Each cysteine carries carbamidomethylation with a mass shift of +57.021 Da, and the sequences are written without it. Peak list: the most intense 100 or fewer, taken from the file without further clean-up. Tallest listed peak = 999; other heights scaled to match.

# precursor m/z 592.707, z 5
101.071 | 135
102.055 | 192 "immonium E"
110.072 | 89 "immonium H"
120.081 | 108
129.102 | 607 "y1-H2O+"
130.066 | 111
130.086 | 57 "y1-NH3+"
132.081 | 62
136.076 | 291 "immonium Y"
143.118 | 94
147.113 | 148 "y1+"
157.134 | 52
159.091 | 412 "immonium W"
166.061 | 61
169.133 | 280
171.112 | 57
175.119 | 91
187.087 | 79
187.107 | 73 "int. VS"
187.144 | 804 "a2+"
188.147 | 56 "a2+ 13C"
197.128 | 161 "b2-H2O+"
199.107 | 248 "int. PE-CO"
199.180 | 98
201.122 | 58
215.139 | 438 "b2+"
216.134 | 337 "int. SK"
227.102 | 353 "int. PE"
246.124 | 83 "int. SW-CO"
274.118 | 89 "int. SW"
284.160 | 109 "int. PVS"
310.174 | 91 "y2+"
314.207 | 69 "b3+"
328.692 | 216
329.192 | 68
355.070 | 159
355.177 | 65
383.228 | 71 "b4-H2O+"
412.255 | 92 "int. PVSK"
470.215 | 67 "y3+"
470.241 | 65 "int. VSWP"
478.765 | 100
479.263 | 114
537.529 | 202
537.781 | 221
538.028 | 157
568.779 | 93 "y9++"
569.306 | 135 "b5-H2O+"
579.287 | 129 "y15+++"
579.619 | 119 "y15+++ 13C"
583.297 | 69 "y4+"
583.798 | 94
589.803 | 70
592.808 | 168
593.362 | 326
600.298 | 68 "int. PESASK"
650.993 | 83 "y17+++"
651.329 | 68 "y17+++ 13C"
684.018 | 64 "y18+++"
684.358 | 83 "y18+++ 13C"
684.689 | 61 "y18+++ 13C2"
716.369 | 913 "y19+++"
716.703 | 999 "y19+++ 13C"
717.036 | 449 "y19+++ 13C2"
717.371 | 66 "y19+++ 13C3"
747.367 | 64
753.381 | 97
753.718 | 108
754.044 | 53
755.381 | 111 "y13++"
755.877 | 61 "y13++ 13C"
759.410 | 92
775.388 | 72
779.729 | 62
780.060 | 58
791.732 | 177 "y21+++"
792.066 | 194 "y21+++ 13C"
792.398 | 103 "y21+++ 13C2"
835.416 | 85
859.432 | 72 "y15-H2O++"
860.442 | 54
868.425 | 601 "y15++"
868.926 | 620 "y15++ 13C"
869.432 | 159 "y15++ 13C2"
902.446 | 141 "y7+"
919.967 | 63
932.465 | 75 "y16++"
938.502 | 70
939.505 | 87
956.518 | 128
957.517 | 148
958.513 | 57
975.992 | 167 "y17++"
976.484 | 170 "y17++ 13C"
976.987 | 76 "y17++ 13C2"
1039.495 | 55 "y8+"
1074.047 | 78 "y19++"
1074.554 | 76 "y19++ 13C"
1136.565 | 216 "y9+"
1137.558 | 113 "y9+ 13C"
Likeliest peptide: TLVSWPEPVSKPESASKPHGYVLCYK [99%]
PTMs: only the fixed ones
Theoretical neutral mass: 2958.4950 Da
Explained intensity: 72%
Cleavages seen: 16 of 25
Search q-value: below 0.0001
Order not fixed by the main ion series: T1-L2, S4-W5, P6-E7, P12-E13, S14-K17, G20-V22

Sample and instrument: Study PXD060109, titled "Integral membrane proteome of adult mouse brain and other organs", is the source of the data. The analysed material came from Mus musculus. Recorded for this sample: genotype: wild type; material: spleen; extract: integral membrane fraction (carbonate-extracted); time: adult. The protease here was trypsin.